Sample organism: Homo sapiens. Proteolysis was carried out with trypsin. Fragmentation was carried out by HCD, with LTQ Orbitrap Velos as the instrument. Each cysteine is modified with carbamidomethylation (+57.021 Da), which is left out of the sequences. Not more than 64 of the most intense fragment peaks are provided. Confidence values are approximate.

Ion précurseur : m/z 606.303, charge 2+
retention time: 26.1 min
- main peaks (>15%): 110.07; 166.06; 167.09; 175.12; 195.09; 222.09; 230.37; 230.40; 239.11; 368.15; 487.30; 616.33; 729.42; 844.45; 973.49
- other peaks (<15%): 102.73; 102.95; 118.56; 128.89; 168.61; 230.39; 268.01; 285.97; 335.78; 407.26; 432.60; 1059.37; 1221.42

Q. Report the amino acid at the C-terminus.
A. The residue is arginine (R).

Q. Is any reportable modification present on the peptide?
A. No, there is none to report.

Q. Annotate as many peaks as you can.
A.
| m/z | ion |
|---|---|
| 175.12 | y(1)+ |
| 487.30 | y(4)+ |
| 616.33 | y(5)+ |
| 729.42 | y(6)+ |
| 844.45 | y(7)+ |
| 973.49 | y(8)+ |
| 239.11 | b(2)+ |
| 368.15 | b(3)+ |
| 110.07 | immonium H |

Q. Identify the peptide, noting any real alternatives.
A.
1. THEDIEAQIR 0.99

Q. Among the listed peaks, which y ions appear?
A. y1, y4, y5, y6, y7 and y8.

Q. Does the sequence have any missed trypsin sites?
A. Count: 0.

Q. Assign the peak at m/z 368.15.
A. m/z 368.15 represents b(3)+, namely the first 3 residues (THE), charge 1+.